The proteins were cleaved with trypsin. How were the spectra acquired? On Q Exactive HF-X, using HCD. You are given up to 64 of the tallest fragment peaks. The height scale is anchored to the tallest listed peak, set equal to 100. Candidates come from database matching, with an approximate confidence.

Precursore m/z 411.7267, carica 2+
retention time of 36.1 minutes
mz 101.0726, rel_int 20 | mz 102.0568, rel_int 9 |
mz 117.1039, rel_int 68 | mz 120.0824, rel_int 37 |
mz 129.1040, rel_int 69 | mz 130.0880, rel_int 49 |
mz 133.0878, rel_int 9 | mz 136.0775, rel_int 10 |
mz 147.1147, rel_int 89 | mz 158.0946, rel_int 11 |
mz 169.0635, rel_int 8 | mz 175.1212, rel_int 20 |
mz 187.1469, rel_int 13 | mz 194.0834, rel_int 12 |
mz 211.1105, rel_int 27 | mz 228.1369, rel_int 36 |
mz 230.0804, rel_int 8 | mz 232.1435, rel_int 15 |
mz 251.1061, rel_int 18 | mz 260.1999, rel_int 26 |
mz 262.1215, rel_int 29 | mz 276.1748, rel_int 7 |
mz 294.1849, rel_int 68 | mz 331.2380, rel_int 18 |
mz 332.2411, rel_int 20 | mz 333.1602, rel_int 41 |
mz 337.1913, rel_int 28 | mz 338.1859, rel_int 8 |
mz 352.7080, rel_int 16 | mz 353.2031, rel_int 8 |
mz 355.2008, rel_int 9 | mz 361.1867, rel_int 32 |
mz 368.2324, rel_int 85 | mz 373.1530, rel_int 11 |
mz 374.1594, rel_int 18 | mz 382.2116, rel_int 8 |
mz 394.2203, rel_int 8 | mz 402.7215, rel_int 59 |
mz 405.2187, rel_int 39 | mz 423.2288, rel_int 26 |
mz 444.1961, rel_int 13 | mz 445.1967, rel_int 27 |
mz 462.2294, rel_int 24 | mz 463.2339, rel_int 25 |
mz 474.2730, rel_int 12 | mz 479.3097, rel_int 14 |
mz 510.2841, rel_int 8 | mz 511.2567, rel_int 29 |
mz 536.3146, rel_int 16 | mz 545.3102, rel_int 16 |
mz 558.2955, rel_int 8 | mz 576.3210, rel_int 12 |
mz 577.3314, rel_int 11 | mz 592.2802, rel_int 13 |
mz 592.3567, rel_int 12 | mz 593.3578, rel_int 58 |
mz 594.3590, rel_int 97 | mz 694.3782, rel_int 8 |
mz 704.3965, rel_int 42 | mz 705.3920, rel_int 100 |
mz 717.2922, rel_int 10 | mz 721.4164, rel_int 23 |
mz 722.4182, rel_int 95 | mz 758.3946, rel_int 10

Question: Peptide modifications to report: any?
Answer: No, none.

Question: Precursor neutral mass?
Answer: First m/z − 1.00728, then × 2: 821.439 Da.

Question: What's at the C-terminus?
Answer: Lysine (K).

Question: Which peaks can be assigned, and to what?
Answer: y(1) 147.1147 | y(2) 294.1849 | y(3) 423.2288 | y(4) 536.3146 | y(1)-H2O 129.1040 | y(1)-NH3 130.0880 | y(2)-H2O 276.1748 | y(3)-H2O 405.2187 | b(2)-NH3 169.0635 | b(4)-H2O 382.2116 | b(5)-H2O 511.2567 | a(1) 101.0726 | a(2) 158.0946 | p-H2O++ 402.7215 | E immonium 102.0568 | F immonium 120.0824

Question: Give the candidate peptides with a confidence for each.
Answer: QGTLEFK, probability 0.99

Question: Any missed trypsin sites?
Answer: Missed sites: 0.